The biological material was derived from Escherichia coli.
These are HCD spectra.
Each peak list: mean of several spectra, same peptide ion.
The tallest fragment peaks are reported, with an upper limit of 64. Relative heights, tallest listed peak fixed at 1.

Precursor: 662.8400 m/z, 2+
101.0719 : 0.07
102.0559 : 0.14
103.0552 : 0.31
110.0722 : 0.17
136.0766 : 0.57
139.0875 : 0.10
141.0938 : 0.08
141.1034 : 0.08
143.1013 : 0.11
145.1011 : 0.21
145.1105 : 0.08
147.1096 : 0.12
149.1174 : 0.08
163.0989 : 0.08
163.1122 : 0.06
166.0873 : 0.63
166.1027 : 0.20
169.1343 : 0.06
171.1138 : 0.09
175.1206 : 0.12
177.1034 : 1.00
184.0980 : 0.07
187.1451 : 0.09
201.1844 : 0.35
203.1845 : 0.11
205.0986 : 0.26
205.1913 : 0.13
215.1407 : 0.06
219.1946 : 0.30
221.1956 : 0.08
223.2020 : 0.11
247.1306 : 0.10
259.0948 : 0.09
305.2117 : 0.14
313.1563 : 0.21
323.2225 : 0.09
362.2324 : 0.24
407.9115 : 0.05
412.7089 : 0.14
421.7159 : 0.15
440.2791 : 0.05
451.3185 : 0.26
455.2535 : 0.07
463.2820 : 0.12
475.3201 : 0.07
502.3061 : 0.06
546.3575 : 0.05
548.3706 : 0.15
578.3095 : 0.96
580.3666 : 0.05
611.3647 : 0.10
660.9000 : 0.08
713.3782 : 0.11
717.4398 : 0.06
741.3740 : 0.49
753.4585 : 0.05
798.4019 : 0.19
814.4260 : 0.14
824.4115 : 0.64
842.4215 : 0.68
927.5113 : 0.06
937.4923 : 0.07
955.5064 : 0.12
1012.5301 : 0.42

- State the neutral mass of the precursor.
  Result 1323.665 Da; calc: (m/z − 1.00728) × 2.

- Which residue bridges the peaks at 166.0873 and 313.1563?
  Observed 147.0690, residue mass 147.0684, matched to phenylalanine (F).

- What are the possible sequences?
  [iTRAQ8plex]-GTDYTIGFF
Probability: 99%

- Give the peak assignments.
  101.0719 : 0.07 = ?
102.0559 : 0.14 = ?
103.0552 : 0.31 = ?
110.0722 : 0.17 = ?
136.0766 : 0.57 = imm Y
139.0875 : 0.10 = ?
141.0938 : 0.08 = ?
141.1034 : 0.08 = ?
143.1013 : 0.11 = ?
145.1011 : 0.21 = ?
145.1105 : 0.08 = ?
147.1096 : 0.12 = ?
149.1174 : 0.08 = ?
163.0989 : 0.08 = ?
163.1122 : 0.06 = ?
166.0873 : 0.63 = y1
166.1027 : 0.20 = ?
169.1343 : 0.06 = ?
171.1138 : 0.09 = int. IG
175.1206 : 0.12 = ?
177.1034 : 1.00 = int. GF-CO
184.0980 : 0.07 = ?
187.1451 : 0.09 = int. TI-CO
201.1844 : 0.35 = ?
203.1845 : 0.11 = ?
205.0986 : 0.26 = int. GF
205.1913 : 0.13 = ?
215.1407 : 0.06 = int. TI
219.1946 : 0.30 = ?
221.1956 : 0.08 = ?
223.2020 : 0.11 = ?
247.1306 : 0.10 = ?
259.0948 : 0.09 = ?
305.2117 : 0.14 = whole tag
313.1563 : 0.21 = y2
323.2225 : 0.09 = ?
362.2324 : 0.24 = b1
407.9115 : 0.05 = ?
412.7089 : 0.14 = ?
421.7159 : 0.15 = ?
440.2791 : 0.05 = ?
451.3185 : 0.26 = ?
455.2535 : 0.07 = ?
463.2820 : 0.12 = b2
475.3201 : 0.07 = ?
502.3061 : 0.06 = ?
546.3575 : 0.05 = ?
548.3706 : 0.15 = ?
578.3095 : 0.96 = b3
580.3666 : 0.05 = ?
611.3647 : 0.10 = ?
660.9000 : 0.08 = ?
713.3782 : 0.11 = a4
717.4398 : 0.06 = ?
741.3740 : 0.49 = b4
753.4585 : 0.05 = ?
798.4019 : 0.19 = ?
814.4260 : 0.14 = a5
824.4115 : 0.64 = b5-H2O
842.4215 : 0.68 = b5
927.5113 : 0.06 = a6
937.4923 : 0.07 = b6-H2O
955.5064 : 0.12 = b6
1012.5301 : 0.42 = b7

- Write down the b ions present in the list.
  b1, b2, b3, b4, b5, b6 and b7.